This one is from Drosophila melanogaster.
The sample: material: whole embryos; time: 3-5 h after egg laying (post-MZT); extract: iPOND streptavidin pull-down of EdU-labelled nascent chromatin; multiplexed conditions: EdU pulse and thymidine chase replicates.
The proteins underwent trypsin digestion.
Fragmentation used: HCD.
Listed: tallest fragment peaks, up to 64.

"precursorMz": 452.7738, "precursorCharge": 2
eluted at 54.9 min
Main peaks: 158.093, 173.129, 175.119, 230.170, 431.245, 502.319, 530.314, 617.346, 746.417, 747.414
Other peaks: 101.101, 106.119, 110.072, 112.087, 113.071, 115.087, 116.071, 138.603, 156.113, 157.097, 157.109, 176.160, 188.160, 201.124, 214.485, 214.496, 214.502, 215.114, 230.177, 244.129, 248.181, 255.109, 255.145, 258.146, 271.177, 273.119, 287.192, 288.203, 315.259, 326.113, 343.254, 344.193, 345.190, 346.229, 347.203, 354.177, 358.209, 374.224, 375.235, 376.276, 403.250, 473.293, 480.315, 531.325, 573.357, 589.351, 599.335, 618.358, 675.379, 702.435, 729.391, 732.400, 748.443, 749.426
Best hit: [+229.1629]-GSGVSLR, probability 0.99
Modified residues: a TMT 6/10/11-plex tag on the N-terminus; Theoretical neutral mass: 903.5341 Da; Bonds covered: 6 of 6; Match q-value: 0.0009; From protein: DNA methyltransferase 1-associated protein 1 (DMAP1, Q7K3D8); Species: Drosophila melanogaster
Annotated peaks: immonium R-NH3 112.087 | internal GV 157.097 | y1-H2O 157.109 | y1-NH3 158.093 | internal SL-CO 173.129 | y1 175.119 | internal SL 201.124 | whole tag 230.170 | internal SGV 244.129 | y2-NH3 271.177 | b1 287.192 | y2 288.203 | a2 346.229 | y3-NH3 358.209 | b2 374.224 | y3 375.235 | a3 403.250 | b3 431.245 | a4 502.319 | b4 530.314 | y5 531.325 | a5 589.351 | b5-H2O 599.335 | b5 617.346 | y6 618.358